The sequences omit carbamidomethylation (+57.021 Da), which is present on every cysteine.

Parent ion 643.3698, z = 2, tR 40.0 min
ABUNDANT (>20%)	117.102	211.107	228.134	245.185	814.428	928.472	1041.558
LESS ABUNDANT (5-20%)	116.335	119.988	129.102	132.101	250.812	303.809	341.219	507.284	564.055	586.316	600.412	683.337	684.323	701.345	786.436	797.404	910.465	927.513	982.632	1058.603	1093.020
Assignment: VQIDTEKNILL (prob. 99%)
Molecular formula: C57H100N14O19
Calculated monoisotopic mass: 1284.7289 Da
Error: -3.0 ppm
Intensity explained: 69%
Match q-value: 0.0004
Precursor neutral mass: 1284.725 Da
Termini: one end was not made by the enzyme
Peak annotations: 132.101 y1; 211.107 b2-NH3; 228.134 b2; 245.185 y2; 341.219 b3; 600.412 y5; 786.436 a7; 797.404 b7-NH3; 814.428 b7; 910.465 b8-H2O; 927.513 y8-H2O; 928.472 b8; 1041.558 b9; 1058.603 y9

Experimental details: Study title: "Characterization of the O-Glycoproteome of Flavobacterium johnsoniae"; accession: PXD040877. The specimen is from Flavobacterium johnsoniae UW101. Experimental condition: strain: UW101; extract: SDS-PAGE gel bands, trypsin digest. The protease here was trypsin. Instrument of acquisition: Orbitrap Fusion Lumos.